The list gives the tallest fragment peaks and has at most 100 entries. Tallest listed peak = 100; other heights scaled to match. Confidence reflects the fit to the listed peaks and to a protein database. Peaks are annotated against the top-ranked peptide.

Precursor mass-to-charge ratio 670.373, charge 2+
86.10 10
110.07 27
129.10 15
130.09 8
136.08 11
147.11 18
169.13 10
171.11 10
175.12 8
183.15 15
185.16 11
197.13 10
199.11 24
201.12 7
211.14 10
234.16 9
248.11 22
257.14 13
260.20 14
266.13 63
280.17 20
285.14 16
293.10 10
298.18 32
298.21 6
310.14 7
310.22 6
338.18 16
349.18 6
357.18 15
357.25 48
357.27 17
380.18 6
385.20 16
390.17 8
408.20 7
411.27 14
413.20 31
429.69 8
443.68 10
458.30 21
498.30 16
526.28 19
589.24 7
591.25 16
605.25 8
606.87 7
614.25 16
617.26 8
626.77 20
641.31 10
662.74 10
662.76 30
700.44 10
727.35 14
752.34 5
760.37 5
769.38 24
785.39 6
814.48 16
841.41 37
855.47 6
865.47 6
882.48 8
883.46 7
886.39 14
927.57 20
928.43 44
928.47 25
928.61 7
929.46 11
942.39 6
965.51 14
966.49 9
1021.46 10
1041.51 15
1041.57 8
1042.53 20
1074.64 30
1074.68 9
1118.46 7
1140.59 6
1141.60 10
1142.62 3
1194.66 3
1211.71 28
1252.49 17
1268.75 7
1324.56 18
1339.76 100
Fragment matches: [(147.11, "y1+ +K"), (260.20, "y2+ +I"), (357.25, "y3+ +P"), (458.30, "y4+ +T"), (700.44, "y6+ +EI"), (814.48, "y7+ +N"), (927.57, "y8+ +L"), (1074.64, "y9+ +F"), (1211.71, "y10+ +H"), (1268.75, "y11+ +G"), (266.13, "b3+ +AGH"), (413.20, "b4+ +F"), (526.28, "b5+ +L"), (769.38, "b7+ +NE"), (385.20, "b7++"), (882.48, "b8+ +I"), (129.10, "y1-H2O+"), (130.09, "y1-NH3+"), (1194.66, "y10-NH3+"), (248.11, "b3-H2O+"), (752.34, "b7-NH3+"), (865.47, "b8-NH3+"), (965.51, "b9-H2O+"), (966.49, "b9-NH3+"), (1339.76, "precursor+"), (357.18, "int. LNE"), (86.10, "imm. L/I"), (110.07, "imm. H")]
Best hit: AGHFLNEITPIK
Estimated probability: 0.45
Other contenders: AGHFINEITPIK - 0.45
Observed mass: 1338.731 Da

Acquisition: The material is from Schistosoma haematobium. Sample conditions: run type: fraction series; strain: Egyptian strain; extract: OFFGEL fraction, trypsin digest; fraction: 16. Digest: trypsin. Recorded on TripleTOF 5600.